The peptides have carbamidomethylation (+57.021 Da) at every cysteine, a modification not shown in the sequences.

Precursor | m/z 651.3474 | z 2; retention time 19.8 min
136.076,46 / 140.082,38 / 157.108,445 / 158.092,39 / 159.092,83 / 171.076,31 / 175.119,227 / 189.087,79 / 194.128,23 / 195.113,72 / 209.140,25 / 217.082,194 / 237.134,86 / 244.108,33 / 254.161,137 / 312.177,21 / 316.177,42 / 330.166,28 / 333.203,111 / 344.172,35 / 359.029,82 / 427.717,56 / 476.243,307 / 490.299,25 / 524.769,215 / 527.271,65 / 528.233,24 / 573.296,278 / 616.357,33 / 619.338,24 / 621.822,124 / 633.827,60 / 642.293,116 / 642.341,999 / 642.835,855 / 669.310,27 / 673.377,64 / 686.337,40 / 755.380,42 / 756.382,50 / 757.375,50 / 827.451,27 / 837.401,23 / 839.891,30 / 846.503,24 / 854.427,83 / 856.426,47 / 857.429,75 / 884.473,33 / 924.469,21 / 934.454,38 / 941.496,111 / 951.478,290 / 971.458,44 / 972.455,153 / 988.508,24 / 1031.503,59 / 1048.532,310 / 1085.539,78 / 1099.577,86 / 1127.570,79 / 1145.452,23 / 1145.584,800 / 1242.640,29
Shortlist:
1) RPPPPAGPGGGWR: very high, 99%
Elemental formula: C59H88N20O14
Calculated monoisotopic mass: 1300.6789 Da
Error: +1.0 ppm
Matched intensity: 79%
From protein: IQ motif and Sec7 domain 2 (Iqsec2, A0A9L6KDT1)
Neutral mass: 1300.680 Da
Order taken from the database: P8-G9
Identified fragments: 157.11 -> y1-H2O | 158.09 -> y1-NH3 | 159.09 -> immonium W | 175.12 -> y1 | 195.11 -> internal-PP | 237.13 -> b2-NH3 | 244.11 -> internal-GW | 254.16 -> b2 | 333.20 -> b3-H2O | 344.17 -> y2-NH3 | 427.72 -> y9++ | 476.24 -> y10++ | 524.77 -> y11++ | 573.30 -> y12++ | 616.36 -> b6 | 642.34 -> precursor-H2O++ | 642.84 -> precursor-NH3++ | 669.31 -> y7-NH3 | 673.38 -> b7 | 686.34 -> y7 | 757.38 -> y8 | 827.45 -> b9 | 837.40 -> y9-NH3 | 854.43 -> y9 | 884.47 -> b10 | 924.47 -> b11-NH3 | 934.45 -> y10-NH3 | 941.50 -> b11 | 951.48 -> y10 | 1031.50 -> y11-NH3 | 1048.53 -> y11 | 1099.58 -> a12 | 1127.57 -> b12 | 1145.58 -> y12
Probable co-eluting peptide: SELDTIDSQHR, charge 2, m/z 650.81; its peaks: 217.08 -> b2 | 312.18 -> y2 | 330.17 -> b3 | 527.27 -> y4 | 642.29 -> y5 | 755.38 -> y6 | 856.43 -> y7 | 971.46 -> y8

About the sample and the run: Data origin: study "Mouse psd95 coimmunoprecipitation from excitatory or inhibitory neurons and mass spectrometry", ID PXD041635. Sample origin: Mus musculus. The study identifies PSD95-associated proteins in excitatory versus inhibitory neurons of mouse brain. A Cre-dependent PSD95-GFP knock-in was expressed in CaMKII-positive excitatory or vGAT-positive inhibitory neurons, and PSD95 complexes were pulled down with a GFP nanobody for proteomic analysis. Sample conditions: genotype: PSD95-GFP knock-in, Cre in CaMKII excitatory neurons; neuron type: excitatory; extract: GFP nanobody pull-down of PSD95 complexes. Protein cleavage by trypsin. Spectra were acquired by HCD fragmentation; the instrument was LTQ.